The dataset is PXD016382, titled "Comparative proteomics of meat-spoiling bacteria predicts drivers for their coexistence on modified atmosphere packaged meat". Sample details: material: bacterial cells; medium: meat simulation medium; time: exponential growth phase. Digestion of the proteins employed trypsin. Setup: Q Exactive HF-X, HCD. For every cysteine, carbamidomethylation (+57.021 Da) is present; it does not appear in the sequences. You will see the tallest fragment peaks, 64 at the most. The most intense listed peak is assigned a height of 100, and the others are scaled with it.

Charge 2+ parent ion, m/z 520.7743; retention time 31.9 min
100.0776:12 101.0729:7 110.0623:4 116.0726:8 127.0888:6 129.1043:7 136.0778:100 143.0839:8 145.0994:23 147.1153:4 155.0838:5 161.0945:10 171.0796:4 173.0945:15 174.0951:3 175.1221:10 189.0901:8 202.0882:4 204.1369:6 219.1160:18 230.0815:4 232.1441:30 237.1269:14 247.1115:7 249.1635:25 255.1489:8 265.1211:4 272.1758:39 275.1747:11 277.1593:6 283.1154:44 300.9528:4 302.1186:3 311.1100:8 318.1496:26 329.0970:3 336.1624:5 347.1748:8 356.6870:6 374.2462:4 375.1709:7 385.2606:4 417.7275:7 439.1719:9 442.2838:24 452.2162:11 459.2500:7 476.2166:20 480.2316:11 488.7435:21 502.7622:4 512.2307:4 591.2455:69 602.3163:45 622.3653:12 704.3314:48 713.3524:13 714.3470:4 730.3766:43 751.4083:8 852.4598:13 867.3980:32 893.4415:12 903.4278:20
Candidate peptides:
1. STTETFVAGK - strong, 90%
Formula: C45H73N11O17; Monoisotopic mass: 1039.5186 Da; Error: +14.8 ppm; Share of listed intensity explained: 10%; Cleavages seen: 7 of 9; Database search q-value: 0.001; Order taken from the database: S1-T2, T5-F6
Annotated peaks:
852.4598 → y8
622.3653 → y6
275.1747 → y3
161.0945 → a2
751.4083 → y7
189.0901 → b2
129.1043 → y1-H2O
417.7275 → y8-H2O++
204.1369 → y2
147.1153 → y1
374.2462 → y4
171.0796 → b2-H2O